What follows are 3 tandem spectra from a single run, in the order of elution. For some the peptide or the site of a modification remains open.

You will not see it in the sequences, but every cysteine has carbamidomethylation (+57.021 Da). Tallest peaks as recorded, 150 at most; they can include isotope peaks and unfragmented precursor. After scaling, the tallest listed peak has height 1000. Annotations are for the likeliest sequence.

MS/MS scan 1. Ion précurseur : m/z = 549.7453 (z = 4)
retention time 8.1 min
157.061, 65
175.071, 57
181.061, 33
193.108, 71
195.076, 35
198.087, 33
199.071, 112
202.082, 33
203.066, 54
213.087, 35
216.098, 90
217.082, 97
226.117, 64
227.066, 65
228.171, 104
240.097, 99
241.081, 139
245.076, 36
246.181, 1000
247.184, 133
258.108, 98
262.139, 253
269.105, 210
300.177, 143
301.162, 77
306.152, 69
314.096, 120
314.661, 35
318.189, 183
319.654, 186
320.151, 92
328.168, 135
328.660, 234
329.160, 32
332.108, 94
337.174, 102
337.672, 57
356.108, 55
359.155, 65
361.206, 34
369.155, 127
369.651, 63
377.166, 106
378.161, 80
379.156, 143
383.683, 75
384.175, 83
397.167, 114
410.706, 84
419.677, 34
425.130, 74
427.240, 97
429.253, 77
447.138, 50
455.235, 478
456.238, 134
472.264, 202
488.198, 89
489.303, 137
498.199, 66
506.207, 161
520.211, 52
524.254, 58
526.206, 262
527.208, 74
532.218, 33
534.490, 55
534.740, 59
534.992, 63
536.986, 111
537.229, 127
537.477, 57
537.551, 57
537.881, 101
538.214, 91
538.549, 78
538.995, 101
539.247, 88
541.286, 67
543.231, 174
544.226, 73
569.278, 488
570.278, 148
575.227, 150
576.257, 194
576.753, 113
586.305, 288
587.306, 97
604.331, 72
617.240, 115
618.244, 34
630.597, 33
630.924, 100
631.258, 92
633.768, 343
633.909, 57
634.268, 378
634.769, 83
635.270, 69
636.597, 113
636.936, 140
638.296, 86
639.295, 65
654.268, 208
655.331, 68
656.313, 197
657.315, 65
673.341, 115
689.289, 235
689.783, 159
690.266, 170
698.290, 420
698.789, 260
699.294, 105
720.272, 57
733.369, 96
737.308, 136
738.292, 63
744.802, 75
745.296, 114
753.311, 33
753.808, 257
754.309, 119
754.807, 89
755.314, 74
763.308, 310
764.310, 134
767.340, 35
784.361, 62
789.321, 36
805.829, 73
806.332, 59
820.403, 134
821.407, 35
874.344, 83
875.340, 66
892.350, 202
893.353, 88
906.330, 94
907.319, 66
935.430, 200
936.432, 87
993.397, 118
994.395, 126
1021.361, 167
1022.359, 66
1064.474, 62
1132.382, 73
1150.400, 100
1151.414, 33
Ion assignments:
m/z 246.181: y2 +VK
m/z 361.206: y3 +D
m/z 489.303: y4 +K
m/z 604.331: y5 +D
m/z 733.369: y6 +E
m/z 820.403: y7 +S
m/z 410.706: y7++
m/z 935.430: y8 +D
m/z 1064.474: y9 +E
m/z 576.257: y10++ +S
m/z 633.768: y11++ +D
m/z 698.290: y12++ +E
m/z 805.829: y14++ +SQ
m/z 472.264: b4
m/z 586.305: b5 +N
m/z 673.341: b6 +S
m/z 337.174: b6++
m/z 228.171: y2-H2O
m/z 689.289: y12-H2O++
m/z 753.311: y13-H2O++
m/z 753.808: y13-NH3++
m/z 455.235: b4-NH3
m/z 569.278: b5-NH3
m/z 655.331: b6-H2O
m/z 656.313: b6-NH3
m/z 328.168: b6-H2O++
m/z 328.660: b6-NH3++
m/z 175.071: internal DS-CO
m/z 198.087: internal SQ-H2O
m/z 199.071: internal SE-H2O
m/z 202.082: internal NS
m/z 203.066: internal DS
m/z 216.098: internal SQ
m/z 217.082: internal SE
m/z 227.066: internal ED-H2O
m/z 240.097: internal QE-H2O
m/z 245.076: internal ED
m/z 258.108: internal QE
m/z 314.096: internal EDS-H2O
m/z 332.108: internal EDS
m/z 359.155: internal DKD
m/z 447.138: internal DSED
m/z 488.198: internal EDKD
m/z 247.184: y2 M+1
m/z 329.160: b6-NH3++ M+1
m/z 337.672: b6++ M+1
m/z 456.238: b4-NH3 M+1
m/z 570.278: b5-NH3 M+1
m/z 576.753: y10++ M+1
m/z 587.306: b5 M+1
m/z 634.268: y11++ M+1
m/z 634.769: y11++ M+2
m/z 635.270: y11++ M+3
m/z 657.315: b6-NH3 M+1
m/z 698.789: y12++ M+1
m/z 699.294: y12++ M+2
m/z 754.309: y13-NH3++ M+1
m/z 754.807: y13-NH3++ M+2
m/z 755.314: y13-NH3++ M+3
m/z 806.332: y14++ M+1
m/z 821.407: y7 M+1
m/z 936.432: y8 M+1
Match: (carb)-RSGKNSQEDSEDSEDKDVK
ID confidence: very high
PTMs: carbamylation on the N-terminus; Calculated monoisotopic mass: 2194.9574 Da; Backbone bonds with an ion: 14 of 18; Taxon: Homo sapiens; Measured neutral mass: 2194.952 Da

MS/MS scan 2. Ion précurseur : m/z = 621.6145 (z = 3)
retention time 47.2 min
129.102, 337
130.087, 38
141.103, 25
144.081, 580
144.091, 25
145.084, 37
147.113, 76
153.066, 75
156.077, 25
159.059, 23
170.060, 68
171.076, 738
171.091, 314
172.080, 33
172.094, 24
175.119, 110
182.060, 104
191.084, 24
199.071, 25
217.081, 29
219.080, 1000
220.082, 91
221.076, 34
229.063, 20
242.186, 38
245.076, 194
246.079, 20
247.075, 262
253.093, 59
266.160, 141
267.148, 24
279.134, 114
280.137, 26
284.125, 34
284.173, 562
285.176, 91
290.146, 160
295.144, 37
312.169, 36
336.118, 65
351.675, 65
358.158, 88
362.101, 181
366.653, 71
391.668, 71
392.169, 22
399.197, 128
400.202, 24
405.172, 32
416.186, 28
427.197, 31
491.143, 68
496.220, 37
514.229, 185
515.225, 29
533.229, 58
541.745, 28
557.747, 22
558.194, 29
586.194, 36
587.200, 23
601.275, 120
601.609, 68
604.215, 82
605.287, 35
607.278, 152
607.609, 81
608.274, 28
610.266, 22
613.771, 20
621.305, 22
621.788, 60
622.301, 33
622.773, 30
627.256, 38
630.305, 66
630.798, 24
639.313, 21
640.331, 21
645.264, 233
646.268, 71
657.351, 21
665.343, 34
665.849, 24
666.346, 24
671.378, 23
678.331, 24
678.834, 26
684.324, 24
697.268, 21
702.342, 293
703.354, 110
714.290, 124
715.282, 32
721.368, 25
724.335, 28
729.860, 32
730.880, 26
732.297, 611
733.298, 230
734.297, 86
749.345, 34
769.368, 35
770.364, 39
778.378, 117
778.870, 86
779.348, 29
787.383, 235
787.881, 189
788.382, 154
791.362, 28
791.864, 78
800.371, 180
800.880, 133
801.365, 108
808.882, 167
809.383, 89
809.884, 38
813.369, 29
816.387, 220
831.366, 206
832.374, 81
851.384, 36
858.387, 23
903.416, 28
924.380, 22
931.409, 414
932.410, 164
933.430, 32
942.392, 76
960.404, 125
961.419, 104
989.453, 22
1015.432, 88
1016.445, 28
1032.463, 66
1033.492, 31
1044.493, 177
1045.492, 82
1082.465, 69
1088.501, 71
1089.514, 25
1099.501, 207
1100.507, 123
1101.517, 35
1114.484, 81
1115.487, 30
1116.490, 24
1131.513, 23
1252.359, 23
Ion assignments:
m/z 147.113: y1 +K
m/z 284.173: y2 +H
m/z 399.197: y3 +D
m/z 514.229: y4 +D
m/z 645.264: y5 +M
m/z 732.297: y6 +S
m/z 366.653: y6++
m/z 831.366: y7 +V
m/z 416.186: y7++
m/z 960.404: y8 +E
m/z 1088.501: y9 +K
m/z 630.305: y10++ +K(carb)
m/z 808.882: y13++ +DEL
m/z 247.075: b2 +DM
m/z 362.101: b3 +D
m/z 491.143: b4 +E
m/z 903.416: b7 +LK(carb)K
m/z 1032.463: b8 +E
m/z 129.102: y1-H2O
m/z 130.087: y1-NH3
m/z 266.160: y2-H2O
m/z 267.148: y2-NH3
m/z 496.220: y4-H2O
m/z 627.256: y5-H2O
m/z 714.290: y6-H2O
m/z 942.392: y8-H2O
m/z 678.331: y11-NH3++
m/z 800.371: y13-NH3++
m/z 229.063: b2-H2O
m/z 1015.432: b8-NH3
m/z 601.275: b10-NH3++
m/z 219.080: a2
m/z 217.081: internal DE-CO
m/z 245.076: internal DE
m/z 253.093: internal DH
m/z 358.158: internal DEL
m/z 220.082: a2 M+1
m/z 246.079: internal DE M+1
m/z 285.176: y2 M+1
m/z 400.202: y3 M+1
m/z 646.268: y5 M+1
m/z 678.834: y11-NH3++ M+1
m/z 733.298: y6 M+1
m/z 734.297: y6 M+2
m/z 800.880: y13-NH3++ M+1
m/z 809.383: y13++ M+1
m/z 809.884: y13++ M+2
m/z 832.374: y7 M+1
m/z 1016.445: b8-NH3 M+1
m/z 1089.514: y9 M+1
Match: DMDELK(carb)KEVSMDDHK
ID confidence: moderate
Other contenders: (carb)-DMDELKKEVSMDDHK (very low); DMDELKK(carb)EVSMDDHK (very low)
Positional isomers that this scan does not fully resolve.
Taxon: Homo sapiens; Measured neutral mass: 1861.822 Da

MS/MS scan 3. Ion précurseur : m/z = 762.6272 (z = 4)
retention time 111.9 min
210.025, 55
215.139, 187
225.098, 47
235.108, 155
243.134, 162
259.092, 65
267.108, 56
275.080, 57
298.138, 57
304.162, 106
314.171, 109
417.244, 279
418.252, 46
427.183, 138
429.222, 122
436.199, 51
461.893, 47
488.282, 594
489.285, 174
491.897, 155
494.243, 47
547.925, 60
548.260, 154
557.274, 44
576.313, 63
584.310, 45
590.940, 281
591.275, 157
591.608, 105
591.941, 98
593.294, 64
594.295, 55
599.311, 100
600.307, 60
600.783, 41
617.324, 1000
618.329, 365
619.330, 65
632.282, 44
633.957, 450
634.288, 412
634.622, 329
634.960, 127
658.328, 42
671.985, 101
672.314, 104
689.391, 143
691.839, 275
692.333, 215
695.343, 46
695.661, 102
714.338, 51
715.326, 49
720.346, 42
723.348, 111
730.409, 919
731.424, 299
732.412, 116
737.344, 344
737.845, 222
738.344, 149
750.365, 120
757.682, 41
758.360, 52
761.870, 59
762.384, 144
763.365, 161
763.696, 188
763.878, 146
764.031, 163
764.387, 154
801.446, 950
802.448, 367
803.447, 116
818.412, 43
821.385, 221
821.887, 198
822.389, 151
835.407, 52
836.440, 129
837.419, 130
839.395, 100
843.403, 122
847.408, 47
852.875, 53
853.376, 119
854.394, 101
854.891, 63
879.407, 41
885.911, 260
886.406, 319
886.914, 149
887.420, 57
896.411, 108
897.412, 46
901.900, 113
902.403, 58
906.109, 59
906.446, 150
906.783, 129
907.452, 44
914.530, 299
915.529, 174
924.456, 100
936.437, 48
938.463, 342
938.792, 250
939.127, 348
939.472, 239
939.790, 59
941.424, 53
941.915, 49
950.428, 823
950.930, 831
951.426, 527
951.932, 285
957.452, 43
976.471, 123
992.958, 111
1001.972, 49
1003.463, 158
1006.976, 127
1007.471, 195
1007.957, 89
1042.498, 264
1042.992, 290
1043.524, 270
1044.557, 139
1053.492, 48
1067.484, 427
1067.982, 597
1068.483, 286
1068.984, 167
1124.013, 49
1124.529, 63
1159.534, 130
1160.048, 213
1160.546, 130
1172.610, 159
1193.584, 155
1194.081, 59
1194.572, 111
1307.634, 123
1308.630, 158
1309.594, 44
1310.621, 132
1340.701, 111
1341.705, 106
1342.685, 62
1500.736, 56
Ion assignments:
m/z 304.162: y2 +ER
m/z 417.244: y3 +L
m/z 488.282: y4 +A
m/z 617.324: y5 +E
m/z 730.409: y6 +L
m/z 801.446: y7 +A
m/z 914.530: y8 +L
m/z 1172.610: y10 +EE
m/z 1340.701: y12 +PA
m/z 1500.736: y13 +C
m/z 906.109: y24+++
m/z 938.463: y25+++ +P
m/z 235.108: b2 +AY
m/z 854.394: b15++
m/z 1067.484: b19++
m/z 1124.013: b20++ +L
m/z 1159.534: b21++ +A
m/z 599.311: y5-H2O
m/z 298.138: internal PAE
m/z 314.171: internal ELA
m/z 427.183: internal PAEE
m/z 429.222: internal PPPH
m/z 548.260: internal PNQAH
m/z 418.252: y3 M+1
m/z 489.285: y4 M+1
m/z 618.329: y5 M+1
m/z 619.330: y5 M+2
m/z 802.448: y7 M+1
m/z 803.447: y7 M+2
m/z 854.891: b15++ M+1
m/z 906.446: y24+++ M+1
m/z 906.783: y24+++ M+2
m/z 915.529: y8 M+1
m/z 938.792: y25+++ M+1
m/z 939.127: y25+++ M+2
m/z 1067.982: b19++ M+1
m/z 1068.483: b19++ M+2
m/z 1068.984: b19++ M+3
m/z 1341.705: y12 M+1
Match: AYPPPHPNQAHHSLCPAEELALEALER
ID confidence: very high
PTMs: only the fixed ones; Calculated monoisotopic mass: 3046.4719 Da; Backbone bonds with an ion: 12 of 26; Taxon: Homo sapiens; Measured neutral mass: 3046.480 Da

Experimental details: The sample material stems from Homo sapiens. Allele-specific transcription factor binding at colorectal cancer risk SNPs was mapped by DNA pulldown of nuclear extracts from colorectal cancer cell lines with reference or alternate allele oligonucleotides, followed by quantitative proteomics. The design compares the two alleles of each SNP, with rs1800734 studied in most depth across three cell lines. The sample was digested using trypsin. MS2 fragmentation method: HCD.